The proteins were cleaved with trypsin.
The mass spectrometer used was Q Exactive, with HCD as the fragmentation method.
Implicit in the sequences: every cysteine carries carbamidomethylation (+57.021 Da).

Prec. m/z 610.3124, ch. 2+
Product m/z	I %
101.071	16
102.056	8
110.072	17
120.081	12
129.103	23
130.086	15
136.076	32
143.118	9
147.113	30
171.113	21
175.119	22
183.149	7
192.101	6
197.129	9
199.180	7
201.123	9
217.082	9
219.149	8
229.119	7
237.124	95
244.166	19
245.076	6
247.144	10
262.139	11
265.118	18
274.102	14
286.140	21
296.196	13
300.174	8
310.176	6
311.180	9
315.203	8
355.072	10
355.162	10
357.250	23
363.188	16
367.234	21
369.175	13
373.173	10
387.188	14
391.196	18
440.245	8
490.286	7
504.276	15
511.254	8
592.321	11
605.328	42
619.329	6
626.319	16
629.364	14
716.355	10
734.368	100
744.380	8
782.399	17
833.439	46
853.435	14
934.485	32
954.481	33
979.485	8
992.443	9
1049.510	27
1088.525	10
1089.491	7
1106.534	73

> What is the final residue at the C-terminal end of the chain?
Arginine [R].

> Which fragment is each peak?
ion	m/z
y1	175.119
y3	391.196
y4	504.276
y5	605.328
y6	734.368
y7	833.439
y8	934.485
y9	1049.510
y10	1106.534
b2	171.113
b3	286.140
b4	387.188
b7	716.355
y10-H2O	1088.525
b4-H2O	369.175
a2	143.118
internal TV	201.123
internal DT	217.082
internal VE	229.119
internal GDT	274.102
internal GDTV	373.173
E immonium	102.056

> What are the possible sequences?
IGDTVETLSER 99%
Another precursor seems to contribute: TYTAYETLEK, 2+, precursor 609.80. Ions: y1 147.113, b2 265.118, y4 490.286, y5 619.329, y6 782.399, y7 853.435, y8 954.481